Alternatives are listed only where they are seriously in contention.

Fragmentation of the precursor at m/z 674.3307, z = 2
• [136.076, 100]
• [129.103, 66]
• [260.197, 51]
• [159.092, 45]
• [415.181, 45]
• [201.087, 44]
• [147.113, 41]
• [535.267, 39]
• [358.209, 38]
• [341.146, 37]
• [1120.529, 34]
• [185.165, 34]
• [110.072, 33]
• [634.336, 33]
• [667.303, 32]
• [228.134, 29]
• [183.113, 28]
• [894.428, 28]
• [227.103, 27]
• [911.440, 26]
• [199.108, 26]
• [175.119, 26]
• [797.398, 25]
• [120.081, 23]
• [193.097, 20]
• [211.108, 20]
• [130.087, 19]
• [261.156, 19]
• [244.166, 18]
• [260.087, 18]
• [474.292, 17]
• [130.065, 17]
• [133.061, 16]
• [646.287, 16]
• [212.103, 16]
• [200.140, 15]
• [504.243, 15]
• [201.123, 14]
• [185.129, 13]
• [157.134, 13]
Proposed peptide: LNPENIYENNK
Conf.: confident
Alternatives: none
Modified residues: none
Elemental formula: C58H90N16O21
Calculated mass: 1346.6466 Da
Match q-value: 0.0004
Observed mass: 1346.647 Da
Fragment matches: {"129.103": "y1-18", "130.087": "y1-17", "136.076": "imm(Y)", "147.113": "y1", "200.140": "a2", "211.108": "b2-17", "228.134": "b2", "261.156": "y2", "341.146": "int NPE", "504.243": "y4", "667.303": "y5", "894.428": "y7", "1120.529": "y9"}

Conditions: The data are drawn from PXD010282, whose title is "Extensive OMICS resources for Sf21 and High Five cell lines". The study covers Spodoptera frugiperda and Trichoplusia ni. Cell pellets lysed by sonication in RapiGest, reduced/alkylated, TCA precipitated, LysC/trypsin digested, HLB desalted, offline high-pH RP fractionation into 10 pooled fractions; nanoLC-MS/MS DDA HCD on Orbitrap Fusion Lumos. Protein digestion was performed with trypsin. The peak lists were processed by MaxQuant, which moves fragments of known charge to their 1+ m/z.